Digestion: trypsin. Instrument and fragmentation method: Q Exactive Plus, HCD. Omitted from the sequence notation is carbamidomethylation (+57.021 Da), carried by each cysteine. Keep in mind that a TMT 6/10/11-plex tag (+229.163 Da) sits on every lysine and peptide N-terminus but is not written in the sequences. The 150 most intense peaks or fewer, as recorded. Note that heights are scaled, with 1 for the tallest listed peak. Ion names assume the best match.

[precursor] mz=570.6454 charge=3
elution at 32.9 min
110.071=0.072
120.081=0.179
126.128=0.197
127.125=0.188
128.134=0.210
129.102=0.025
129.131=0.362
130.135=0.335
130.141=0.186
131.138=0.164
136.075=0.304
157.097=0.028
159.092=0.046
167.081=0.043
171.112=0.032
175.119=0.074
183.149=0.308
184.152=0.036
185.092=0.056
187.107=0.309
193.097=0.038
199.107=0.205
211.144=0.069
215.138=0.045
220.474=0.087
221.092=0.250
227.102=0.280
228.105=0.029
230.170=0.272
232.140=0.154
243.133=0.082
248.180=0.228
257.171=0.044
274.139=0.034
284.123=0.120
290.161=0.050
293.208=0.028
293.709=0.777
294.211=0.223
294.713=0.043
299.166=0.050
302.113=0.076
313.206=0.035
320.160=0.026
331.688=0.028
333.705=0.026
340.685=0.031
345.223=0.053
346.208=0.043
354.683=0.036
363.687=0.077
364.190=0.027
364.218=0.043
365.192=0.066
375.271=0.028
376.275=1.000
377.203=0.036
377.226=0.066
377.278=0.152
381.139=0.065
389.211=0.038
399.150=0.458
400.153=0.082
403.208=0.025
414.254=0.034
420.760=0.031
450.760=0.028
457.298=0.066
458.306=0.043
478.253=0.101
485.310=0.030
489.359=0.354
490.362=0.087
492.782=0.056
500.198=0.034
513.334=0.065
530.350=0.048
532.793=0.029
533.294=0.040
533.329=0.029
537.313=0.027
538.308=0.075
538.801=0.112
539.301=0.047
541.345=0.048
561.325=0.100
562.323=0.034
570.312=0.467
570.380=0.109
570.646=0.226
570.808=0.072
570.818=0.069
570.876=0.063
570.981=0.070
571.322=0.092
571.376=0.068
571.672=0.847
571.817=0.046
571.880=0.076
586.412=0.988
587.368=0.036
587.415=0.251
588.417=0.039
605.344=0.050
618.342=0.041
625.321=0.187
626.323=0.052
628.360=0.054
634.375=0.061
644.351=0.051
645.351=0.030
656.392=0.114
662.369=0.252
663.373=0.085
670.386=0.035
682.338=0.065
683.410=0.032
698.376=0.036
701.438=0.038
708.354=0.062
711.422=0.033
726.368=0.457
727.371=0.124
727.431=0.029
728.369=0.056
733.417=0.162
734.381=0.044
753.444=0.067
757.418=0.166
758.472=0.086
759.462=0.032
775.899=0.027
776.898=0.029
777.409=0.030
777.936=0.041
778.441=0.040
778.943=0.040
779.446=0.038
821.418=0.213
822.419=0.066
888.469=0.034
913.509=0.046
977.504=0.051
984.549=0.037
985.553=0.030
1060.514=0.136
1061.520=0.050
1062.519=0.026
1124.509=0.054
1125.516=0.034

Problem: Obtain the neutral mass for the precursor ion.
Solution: Mass (neutral) 1708.914 Da, computed as (m/z − 1.00728) × 3.

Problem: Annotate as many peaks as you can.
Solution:
- 376.275: y1
- 489.359: y2
- 586.412: y3
- 293.709: y3^2
- 701.438: y4
- 984.549: y7
- 492.782: y7^2
- 377.203: b1
- 478.253: b2
- 625.321: b3
- 726.368: b4
- 1124.509: b8
- 414.254: b2-CH4SO
- 561.325: b3-CH4SO
- 662.369: b4-CH4SO
- 708.354: b4-H2O
- 888.469: b6-CH4SO
- 1060.514: b8-CH4SO
- 698.376: a4
- 570.646: precursor^3
- 284.123: int PEG
- 399.150: int PEGD
- 120.081: Imm-F
- 230.170: cleaved tag
- 126.128: reporter ion
- 127.125: reporter ion
- 128.134: reporter ion
- 129.131: reporter ion
- 130.135: reporter ion
- 130.141: reporter ion
- 131.138: reporter ion
- 294.211: y3^2 iso1
- 294.713: y3^2 iso2
- 377.278: y1 iso1
- 400.153: int PEGD iso1
- 490.362: y2 iso1
- 562.323: b3-CH4SO iso1
- 587.415: y3 iso1
- 588.417: y3 iso2
- 626.323: b3 iso1
- 663.373: b4-CH4SO iso1
- 727.371: b4 iso1
- 728.369: b4 iso2
- 985.553: y7 iso1
- 1061.520: b8-CH4SO iso1
- 1062.519: b8-CH4SO iso2
- 1125.516: b8 iso1

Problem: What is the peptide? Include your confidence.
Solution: M(+15.99)TFTPEGDPIK
Probability: 99%

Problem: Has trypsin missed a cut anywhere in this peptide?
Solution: No missed cleavages.

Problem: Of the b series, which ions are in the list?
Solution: b1, b2, b3, b4 and b8.

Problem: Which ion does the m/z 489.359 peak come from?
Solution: You are looking at y2 at m/z 489.359, which corresponds to the last 2 residues (IK), charge 1+.